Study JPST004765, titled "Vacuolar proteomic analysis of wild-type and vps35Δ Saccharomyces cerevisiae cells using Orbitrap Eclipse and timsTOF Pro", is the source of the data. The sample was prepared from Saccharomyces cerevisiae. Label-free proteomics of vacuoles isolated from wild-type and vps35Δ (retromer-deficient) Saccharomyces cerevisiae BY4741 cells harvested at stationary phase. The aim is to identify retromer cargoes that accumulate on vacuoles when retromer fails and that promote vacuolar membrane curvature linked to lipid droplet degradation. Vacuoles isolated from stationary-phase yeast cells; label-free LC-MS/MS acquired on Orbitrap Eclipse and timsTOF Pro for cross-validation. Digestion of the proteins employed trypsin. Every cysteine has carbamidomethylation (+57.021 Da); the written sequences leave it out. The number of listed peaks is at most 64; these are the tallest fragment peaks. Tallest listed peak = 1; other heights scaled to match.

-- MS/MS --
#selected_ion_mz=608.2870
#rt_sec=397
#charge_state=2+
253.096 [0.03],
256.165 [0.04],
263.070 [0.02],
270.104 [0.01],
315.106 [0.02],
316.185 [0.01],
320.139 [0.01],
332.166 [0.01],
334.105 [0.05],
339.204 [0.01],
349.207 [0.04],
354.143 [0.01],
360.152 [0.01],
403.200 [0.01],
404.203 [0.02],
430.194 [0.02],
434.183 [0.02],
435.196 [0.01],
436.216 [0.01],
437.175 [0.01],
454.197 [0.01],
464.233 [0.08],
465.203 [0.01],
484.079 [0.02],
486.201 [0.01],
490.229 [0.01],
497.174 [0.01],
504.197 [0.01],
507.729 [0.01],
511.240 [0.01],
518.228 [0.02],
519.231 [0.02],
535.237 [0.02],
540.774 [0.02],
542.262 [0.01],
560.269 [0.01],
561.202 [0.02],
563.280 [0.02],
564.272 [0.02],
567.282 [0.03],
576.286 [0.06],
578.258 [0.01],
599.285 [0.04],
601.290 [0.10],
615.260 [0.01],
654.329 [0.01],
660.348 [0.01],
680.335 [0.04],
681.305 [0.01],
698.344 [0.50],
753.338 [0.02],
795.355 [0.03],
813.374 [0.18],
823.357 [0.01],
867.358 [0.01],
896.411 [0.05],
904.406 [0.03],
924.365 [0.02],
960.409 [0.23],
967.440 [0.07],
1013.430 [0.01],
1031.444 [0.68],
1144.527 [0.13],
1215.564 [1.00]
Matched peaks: 256.165 = b3; 263.070 = M[+15.9949]D internal; 334.105 = AM[+15.9949]D internal; 339.204 = b4-CH4SO; 349.207 = y3; 354.143 = HDT internal; 403.200 = b4; 434.183 = b8++; 464.233 = y4; 490.229 = a5; 518.228 = b5; 535.237 = b10++; 576.286 = prec-CH4SO++; 599.285 = prec-H2O++; 601.290 = y5; 680.335 = y6-H2O; 698.344 = y6; 795.355 = y7-H2O; 813.374 = y7; 867.358 = b8; 896.411 = y8-CH4SO; 960.409 = y8; 967.440 = y9-CH4SO; 1013.430 = y9-H2O; 1031.444 = y9; 1144.527 = y10; 1215.564 = prec
Sequence: AIAM[+15.9949]DPHDTTK
P(correct): 99%
Calculated monoisotopic mass: 1214.5601 Da | Mass error: -0.6 ppm | Intensity explained: 86% | Bonds covered: 9 of 10